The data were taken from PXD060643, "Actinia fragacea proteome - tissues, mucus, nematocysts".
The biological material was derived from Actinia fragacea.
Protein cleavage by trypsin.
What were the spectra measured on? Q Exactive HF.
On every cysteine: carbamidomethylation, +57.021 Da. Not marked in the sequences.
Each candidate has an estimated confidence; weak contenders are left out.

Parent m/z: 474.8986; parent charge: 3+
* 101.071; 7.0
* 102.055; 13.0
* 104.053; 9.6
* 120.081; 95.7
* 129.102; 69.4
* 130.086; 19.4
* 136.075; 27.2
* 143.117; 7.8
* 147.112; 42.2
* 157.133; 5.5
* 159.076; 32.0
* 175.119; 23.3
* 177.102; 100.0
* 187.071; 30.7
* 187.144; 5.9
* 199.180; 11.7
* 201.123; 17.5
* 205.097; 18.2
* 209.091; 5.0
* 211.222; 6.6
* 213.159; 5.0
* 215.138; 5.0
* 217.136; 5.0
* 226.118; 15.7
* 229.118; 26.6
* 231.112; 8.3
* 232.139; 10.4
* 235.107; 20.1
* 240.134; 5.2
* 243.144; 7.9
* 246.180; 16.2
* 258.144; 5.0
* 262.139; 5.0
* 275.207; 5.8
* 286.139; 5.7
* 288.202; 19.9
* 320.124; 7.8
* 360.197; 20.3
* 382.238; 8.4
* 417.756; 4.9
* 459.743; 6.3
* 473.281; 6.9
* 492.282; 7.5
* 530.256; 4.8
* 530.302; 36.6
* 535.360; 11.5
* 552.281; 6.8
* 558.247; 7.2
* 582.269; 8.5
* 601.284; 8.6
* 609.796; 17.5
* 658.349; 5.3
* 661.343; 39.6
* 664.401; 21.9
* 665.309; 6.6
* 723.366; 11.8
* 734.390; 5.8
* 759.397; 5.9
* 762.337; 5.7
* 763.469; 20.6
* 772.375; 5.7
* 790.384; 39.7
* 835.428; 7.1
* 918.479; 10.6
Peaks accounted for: y1 +R at 175.12, y2 +G at 232.14, y3 +Q at 360.20, y4 +L at 473.28, y5 +G at 530.30, y6 +M at 661.34, y7 +E at 790.38, y8 +K at 918.48, y8++ at 459.74, y10++ +AN at 552.28, y11++ +D at 609.80, b2 +GF at 205.10, b3 +D at 320.12, b7 at 762.34, y7-H2O at 772.38, y11-NH3++ at 601.28, a2 at 177.10, DA-CO internal at 159.08, DA internal at 187.07, KE-H2O internal at 240.13, NK internal at 243.14, KE internal at 258.14, imm. Q at 101.07, imm. E at 102.06, imm. M at 104.05, imm. F at 120.08
Proposed sequence: GFDANKEMGLQGR [99%]
PTMs: none; Monoisotopic mass: 1421.6721 Da; Precursor error: +1.3 ppm; From protein: Myotrophin-like (LOC116286781, A0A6P8GY91); Residues: 24-36; Observed mass: 1421.674 Da; Residues the ladder does not order: G1-F2, A4-N5